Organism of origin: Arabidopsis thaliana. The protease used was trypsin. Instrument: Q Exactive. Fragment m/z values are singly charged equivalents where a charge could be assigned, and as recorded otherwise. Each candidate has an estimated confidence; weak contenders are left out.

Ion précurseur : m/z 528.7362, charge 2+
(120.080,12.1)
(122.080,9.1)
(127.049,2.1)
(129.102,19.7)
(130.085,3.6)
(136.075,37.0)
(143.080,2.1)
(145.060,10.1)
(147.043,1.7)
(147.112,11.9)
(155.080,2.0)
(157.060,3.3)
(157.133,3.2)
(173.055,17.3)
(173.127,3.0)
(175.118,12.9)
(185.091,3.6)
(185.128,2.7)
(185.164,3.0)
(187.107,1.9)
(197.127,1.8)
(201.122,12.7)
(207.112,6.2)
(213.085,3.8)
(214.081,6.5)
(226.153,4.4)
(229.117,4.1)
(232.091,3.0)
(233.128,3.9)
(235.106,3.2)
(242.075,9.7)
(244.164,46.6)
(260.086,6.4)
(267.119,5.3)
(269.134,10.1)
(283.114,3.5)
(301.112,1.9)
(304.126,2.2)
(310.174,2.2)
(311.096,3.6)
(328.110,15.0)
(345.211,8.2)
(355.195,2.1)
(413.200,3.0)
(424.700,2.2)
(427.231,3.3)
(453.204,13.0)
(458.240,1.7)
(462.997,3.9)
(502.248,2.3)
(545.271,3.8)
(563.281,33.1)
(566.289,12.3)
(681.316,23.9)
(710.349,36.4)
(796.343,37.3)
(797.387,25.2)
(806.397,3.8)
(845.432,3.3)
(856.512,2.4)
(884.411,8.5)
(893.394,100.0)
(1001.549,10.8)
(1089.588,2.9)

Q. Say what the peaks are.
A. 120.080 imm F | 129.102 y1-H2O+ | 130.085 y1-NH3+ | 145.060 a2+ | 147.112 y1+ | 173.055 b2+ | 226.153 y2-H2O+ | 232.091 a3+ | 242.075 b3-H2O+ | 244.164 y2+ | 260.086 b3+ | 345.211 y3+ | 458.240 y4-H2O+ | 545.271 y5-H2O+ | 563.281 y5+ | 710.349 y6+ | 797.387 y7+ | 884.411 y8+

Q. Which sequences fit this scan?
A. DGSSFSMTPK
Certainty: 0.99

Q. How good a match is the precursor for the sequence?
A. The calculated value is m/z 528.7370, and the resulting error is -1.4 ppm.

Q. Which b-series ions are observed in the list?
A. b2 and b3.